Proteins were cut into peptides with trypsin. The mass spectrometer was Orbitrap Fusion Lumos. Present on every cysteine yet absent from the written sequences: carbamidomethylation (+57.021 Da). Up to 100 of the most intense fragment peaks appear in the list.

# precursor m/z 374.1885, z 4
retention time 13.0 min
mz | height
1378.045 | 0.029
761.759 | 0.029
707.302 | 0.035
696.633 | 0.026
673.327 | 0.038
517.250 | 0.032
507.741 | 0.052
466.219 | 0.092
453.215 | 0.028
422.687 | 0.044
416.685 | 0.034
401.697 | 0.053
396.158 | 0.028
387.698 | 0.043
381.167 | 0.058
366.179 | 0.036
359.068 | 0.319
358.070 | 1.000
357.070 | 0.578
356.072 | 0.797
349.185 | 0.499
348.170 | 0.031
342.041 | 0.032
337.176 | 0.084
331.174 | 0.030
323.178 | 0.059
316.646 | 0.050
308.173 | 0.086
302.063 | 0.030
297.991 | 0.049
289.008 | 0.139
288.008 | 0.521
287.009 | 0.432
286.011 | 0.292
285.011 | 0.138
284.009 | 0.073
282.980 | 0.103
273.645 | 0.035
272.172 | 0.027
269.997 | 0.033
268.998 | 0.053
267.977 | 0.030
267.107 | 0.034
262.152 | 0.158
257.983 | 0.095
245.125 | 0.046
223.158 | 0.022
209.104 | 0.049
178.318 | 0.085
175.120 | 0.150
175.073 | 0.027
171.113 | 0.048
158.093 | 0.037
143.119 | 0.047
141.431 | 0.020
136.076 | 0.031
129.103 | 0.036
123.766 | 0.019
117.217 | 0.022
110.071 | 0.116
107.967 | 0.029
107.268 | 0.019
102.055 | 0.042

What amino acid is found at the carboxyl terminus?
Arginine, written R.

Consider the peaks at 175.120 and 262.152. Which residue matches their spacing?
Between the peaks lies a gap of 87.032, matching serine (S), for which the residue mass is 87.032.

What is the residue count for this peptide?
It contains 13 residues.

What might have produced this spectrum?
VAHVEHEETLSSR
How sure: secure

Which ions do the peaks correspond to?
{"102.055": "Imm-E", "110.071": "Imm-H", "143.119": "a2", "158.093": "y1-NH3", "171.113": "b2", "175.120": "y1", "245.125": "y2-NH3", "262.152": "y2", "273.645": "y5-NH3++", "308.173": "b3", "331.174": "y3-H2O", "337.176": "b6++", "348.170": "HVE-H2O internal", "349.185": "y3", "366.179": "HVE internal", "401.697": "b7++", "466.219": "b8++", "507.741": "b9-H2O++"}

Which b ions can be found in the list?
b2, b3, b6, b7 and b8.

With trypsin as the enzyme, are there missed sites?
None present.

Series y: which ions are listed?
y1, y2 and y3.

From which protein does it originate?
Glypican-3 (GPC3, P51654), residues 375 to 387.